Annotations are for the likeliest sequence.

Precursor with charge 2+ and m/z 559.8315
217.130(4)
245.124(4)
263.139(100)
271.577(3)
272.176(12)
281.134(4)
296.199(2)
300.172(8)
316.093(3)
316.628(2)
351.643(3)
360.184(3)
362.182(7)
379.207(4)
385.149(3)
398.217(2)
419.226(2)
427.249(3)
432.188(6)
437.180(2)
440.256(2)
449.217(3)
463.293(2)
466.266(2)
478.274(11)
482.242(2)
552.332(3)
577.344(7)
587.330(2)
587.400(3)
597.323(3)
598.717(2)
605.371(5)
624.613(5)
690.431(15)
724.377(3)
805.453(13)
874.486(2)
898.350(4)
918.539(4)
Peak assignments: 379.207 y3, 478.274 y4, 577.344 y5, 690.431 y6, 805.453 y7, 918.539 y8, 362.182 y3-17, 296.199 b3-18
Call: SLLDIVVFGR (99%)
PTMs: none; Formula: C52H87N13O14; Theoretical neutral mass: 1117.6495 Da; Explained intensity: 24%; Cleavages seen: 6 of 9; Neutral mass: 1117.648 Da; Termini: one end was not made by the enzyme

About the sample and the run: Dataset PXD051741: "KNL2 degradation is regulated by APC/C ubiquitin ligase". The sample material stems from Arabidopsis thaliana. Digestion protease: trypsin. Which instrument? maXis.